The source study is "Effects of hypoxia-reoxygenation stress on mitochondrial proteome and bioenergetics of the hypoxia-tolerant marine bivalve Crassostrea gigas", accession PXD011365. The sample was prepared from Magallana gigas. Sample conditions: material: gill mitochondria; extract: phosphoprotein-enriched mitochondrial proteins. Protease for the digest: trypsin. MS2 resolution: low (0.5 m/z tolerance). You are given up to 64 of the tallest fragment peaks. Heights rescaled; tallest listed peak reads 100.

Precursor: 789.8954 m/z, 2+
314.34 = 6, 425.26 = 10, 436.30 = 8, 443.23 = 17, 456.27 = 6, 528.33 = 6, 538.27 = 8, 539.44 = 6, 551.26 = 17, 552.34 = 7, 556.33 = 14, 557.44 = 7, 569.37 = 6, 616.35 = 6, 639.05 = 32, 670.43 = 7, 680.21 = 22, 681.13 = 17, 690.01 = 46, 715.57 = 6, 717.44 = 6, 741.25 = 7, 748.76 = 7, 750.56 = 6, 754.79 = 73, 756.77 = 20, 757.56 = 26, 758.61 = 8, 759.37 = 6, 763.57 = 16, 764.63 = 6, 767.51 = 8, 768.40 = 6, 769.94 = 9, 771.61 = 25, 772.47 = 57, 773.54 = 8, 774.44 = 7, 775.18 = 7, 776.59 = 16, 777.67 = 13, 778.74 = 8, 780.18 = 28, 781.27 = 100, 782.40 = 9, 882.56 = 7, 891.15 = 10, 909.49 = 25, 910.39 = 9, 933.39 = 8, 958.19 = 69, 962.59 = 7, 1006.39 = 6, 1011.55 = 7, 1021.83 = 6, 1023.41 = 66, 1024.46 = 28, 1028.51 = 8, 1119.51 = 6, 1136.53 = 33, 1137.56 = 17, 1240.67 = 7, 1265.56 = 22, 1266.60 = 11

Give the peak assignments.
436.30 is y(4), 551.26 is y(5), 680.21 is y(6), 909.49 is y(8), 1023.41 is y(9), 1136.53 is y(10), 1265.56 is y(11), 690.01 is y(12)^2+, 314.34 is b(3), 443.23 is b(4), 556.33 is b(5), 670.43 is b(6), 1028.51 is b(9), 1006.39 is y(9)-17, 1119.51 is y(10)-17, 425.26 is b(4)-18, 538.27 is b(5)-18, 882.56 is b(8)-17, 1011.55 is b(9)-17, 528.33 is a(5), 552.34 is y(5) iso1, 910.39 is y(8) iso1, 1024.46 is y(9) iso1, 1137.56 is y(10) iso1, 1266.60 is y(11) iso1

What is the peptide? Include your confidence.
SLLELNQTEDTTSK 99%

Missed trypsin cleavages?
None present.